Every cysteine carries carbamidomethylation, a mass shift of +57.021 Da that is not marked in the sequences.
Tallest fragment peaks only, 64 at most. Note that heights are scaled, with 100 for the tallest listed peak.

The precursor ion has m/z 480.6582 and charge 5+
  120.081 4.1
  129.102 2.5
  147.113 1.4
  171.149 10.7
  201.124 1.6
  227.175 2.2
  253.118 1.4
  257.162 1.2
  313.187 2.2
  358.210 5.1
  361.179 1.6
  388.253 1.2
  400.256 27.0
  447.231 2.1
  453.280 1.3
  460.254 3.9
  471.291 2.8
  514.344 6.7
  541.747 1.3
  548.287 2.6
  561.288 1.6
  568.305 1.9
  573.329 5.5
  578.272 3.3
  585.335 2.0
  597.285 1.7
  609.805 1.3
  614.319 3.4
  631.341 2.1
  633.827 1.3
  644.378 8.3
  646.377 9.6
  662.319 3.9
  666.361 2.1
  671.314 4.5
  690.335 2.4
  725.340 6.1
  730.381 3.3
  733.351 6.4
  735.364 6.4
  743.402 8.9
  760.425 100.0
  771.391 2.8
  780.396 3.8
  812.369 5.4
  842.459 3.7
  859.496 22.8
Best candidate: KGTAINFVVKEDESHLQDIQK, good
PTMs: none | Chemical formula: C105H171N29O35 | Calculated mass: 2398.2492 Da | Precursor error: +2.2 ppm | From protein: RNA helicase (PPAR00522_LOCUS20516, A0A7S0VIB7) | Location: 385-405 | Neutral mass: 2398.255 Da
Assignments: 735.364 y12++; 358.210 b4; 671.314 y11++; 120.081 imm F; 662.319 y11-H2O++; 614.319 y5-NH3; 471.291 b5; 129.102 y1-H2O; 631.341 y5; 585.335 b6; 568.305 b6-NH3; 147.113 y1; 453.280 b5-H2O; 388.253 y3; 257.162 y2-H2O

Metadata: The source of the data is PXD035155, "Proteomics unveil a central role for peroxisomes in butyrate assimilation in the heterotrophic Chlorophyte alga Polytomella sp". Biological source: Polytomella sp. SAG 198.80. The sample: strain: SAG 198.80; material: cells; medium: HBP medium with butyrate (1 gC/L); time: exponential growth phase. The peptides come from proteins digested with trypsin. Measured on Q Exactive HF.